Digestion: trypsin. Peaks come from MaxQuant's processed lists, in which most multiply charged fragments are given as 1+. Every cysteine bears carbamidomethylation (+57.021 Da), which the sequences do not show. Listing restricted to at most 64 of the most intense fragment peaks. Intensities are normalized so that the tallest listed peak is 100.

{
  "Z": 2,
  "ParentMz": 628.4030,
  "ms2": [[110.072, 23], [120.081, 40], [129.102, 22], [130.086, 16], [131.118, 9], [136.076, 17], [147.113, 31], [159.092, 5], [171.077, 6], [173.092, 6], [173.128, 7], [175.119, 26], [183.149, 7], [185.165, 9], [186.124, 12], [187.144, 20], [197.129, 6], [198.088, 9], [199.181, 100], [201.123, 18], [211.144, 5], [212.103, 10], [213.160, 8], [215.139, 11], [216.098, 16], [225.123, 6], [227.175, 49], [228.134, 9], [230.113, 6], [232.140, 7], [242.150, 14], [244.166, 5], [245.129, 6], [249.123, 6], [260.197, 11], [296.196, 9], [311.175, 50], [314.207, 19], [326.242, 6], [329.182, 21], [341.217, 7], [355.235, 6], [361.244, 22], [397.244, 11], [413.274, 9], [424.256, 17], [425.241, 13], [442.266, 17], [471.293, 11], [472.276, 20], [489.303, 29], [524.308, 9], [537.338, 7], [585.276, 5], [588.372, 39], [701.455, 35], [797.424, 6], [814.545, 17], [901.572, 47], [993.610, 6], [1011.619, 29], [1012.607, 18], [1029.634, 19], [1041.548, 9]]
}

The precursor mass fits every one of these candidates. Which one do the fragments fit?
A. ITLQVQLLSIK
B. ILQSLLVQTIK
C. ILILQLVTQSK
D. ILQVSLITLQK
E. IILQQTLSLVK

B
The counts of b and y ions that match are 4 for A, 12 for B, 3 for C, 6 for D and 3 for E.

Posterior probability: 90%
Lower-ranked matches: LLQSLLVQTIK [5%]
Fragment assignments, assuming the first: y1 at 147.113; y2 at 260.197; y3 at 361.244; y4 at 489.303; y5 at 588.372; y6 at 701.455; y7 at 814.545; y8 at 901.572; y9 at 1029.634; b2 at 227.175; b3 at 355.235; b4 at 442.266; y1-H2O at 129.102; y1-NH3 at 130.086; y4-H2O at 471.293; y4-NH3 at 472.276; y9-H2O at 1011.619; y9-NH3 at 1012.607; b4-H2O at 424.256; b4-NH3 at 425.241; b5-H2O at 537.338; a2 at 199.181; internal SL-CO at 173.128; internal LV-CO at 185.165; internal TI-CO at 187.144; internal TI-H2O at 197.129; internal QS-H2O at 198.088; internal SL at 201.123; internal QT-H2O at 212.103; internal LV at 213.160; internal TI at 215.139; internal QS at 216.098; internal VQ at 228.134; internal QT at 230.113; internal LQ at 242.150; internal SLL-H2O at 296.196; internal SLL at 314.207; internal LLV at 326.242; internal LQS at 329.182; internal LVQ at 341.217; internal SLLV at 413.274